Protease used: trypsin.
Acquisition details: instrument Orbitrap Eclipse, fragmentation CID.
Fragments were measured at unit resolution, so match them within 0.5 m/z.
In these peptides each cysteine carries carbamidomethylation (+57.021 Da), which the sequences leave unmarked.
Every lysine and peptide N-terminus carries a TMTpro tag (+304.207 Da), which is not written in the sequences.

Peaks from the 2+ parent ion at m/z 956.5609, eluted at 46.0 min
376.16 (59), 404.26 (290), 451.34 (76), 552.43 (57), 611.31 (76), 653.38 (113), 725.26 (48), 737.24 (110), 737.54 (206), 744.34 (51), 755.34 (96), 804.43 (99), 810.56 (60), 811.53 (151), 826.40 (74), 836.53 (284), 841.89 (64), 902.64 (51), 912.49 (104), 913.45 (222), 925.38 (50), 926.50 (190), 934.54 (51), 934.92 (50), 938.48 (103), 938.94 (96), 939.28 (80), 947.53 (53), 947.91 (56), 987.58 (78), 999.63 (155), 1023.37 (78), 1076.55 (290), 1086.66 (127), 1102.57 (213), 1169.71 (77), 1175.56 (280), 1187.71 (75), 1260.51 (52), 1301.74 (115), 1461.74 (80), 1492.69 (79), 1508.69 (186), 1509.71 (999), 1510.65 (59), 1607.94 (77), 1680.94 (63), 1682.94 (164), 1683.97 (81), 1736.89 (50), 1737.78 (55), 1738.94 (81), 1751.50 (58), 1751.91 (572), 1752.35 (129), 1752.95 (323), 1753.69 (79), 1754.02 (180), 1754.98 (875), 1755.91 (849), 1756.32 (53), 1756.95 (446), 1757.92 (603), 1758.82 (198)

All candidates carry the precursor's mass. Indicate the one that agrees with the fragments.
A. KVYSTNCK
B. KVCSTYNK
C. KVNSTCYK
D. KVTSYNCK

The peptide is KVYSTNCK (A). Matched ions (b and y): 14 for A, 6 for B, 6 for C and 10 for D.

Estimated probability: 99%
Ions assigned:
y(1)	451.34
y(2)	611.31
y(3)	725.26
y(4)	826.40
y(5)	913.45
y(6)	1076.55
y(7)	1175.56
b(1)	737.54
b(2)	836.53
b(3)	999.63
b(4)	1086.66
b(5)	1187.71
b(6)	1301.74
b(7)	1461.74
b(5)-H2O	1169.71
p-H2O 2+	947.53